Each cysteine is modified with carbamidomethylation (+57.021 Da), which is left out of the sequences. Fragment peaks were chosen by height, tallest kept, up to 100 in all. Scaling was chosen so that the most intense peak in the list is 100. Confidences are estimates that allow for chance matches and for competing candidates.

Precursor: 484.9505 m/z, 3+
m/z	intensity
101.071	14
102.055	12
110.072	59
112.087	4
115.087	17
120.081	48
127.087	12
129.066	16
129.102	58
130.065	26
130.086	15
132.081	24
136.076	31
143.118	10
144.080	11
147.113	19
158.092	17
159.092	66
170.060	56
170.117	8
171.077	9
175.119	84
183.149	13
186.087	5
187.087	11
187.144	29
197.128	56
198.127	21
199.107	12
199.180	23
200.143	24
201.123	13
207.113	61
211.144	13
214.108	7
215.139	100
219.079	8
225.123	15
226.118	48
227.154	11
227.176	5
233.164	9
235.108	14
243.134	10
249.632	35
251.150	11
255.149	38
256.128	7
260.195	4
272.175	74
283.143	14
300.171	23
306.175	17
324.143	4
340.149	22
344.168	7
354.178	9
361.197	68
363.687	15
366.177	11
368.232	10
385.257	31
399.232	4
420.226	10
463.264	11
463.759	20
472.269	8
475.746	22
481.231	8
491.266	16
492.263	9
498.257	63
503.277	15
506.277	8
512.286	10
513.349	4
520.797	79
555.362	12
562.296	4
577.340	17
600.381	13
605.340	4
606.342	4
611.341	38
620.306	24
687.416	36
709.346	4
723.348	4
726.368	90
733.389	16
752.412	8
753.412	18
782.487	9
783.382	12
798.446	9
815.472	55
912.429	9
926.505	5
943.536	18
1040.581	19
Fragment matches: 175.119 = y(1) | 385.257 = y(3) | 513.349 = y(4) | 600.381 = y(5) | 687.416 = y(6) | 815.472 = y(7) | 943.536 = y(8) | 472.269 = y(8)(2+) | 1040.581 = y(9) | 520.797 = y(9)(2+) | 577.340 = y(10)(2+) | 300.171 = b(2) | 158.092 = y(1)-17 | 368.232 = y(3)-17 | 798.446 = y(7)-17 | 399.232 = y(7)-18(2+) | 926.505 = y(8)-17 | 463.264 = y(8)-18(2+) | 463.759 = y(8)-17(2+) | 512.286 = y(9)-17(2+) | 272.175 = a(2) | 354.178 = internal-PQQ | 101.071 = imm. Q | 112.087 = imm. R-17 | 159.092 = imm. W
Best candidate: WLLPQQSSKPLR, 99%
Mass error: +3.3 ppm | Matched intensity: 29% | Cleavages seen: 9 of 11 | Protein: Pleckstrin homology domain-containing family F member 2 (DPMN_015284, A0A9D4S3H6) | Position in protein: 148-159 | Observed mass: 1451.830 Da | Stretches of unproven order: W1-L2, P10-L11

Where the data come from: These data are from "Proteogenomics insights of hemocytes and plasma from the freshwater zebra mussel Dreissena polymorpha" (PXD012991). Organism(s): Dreissena polymorpha. Peptides were generated by digestion with trypsin. The experiment used Q Exactive as its mass spectrometer.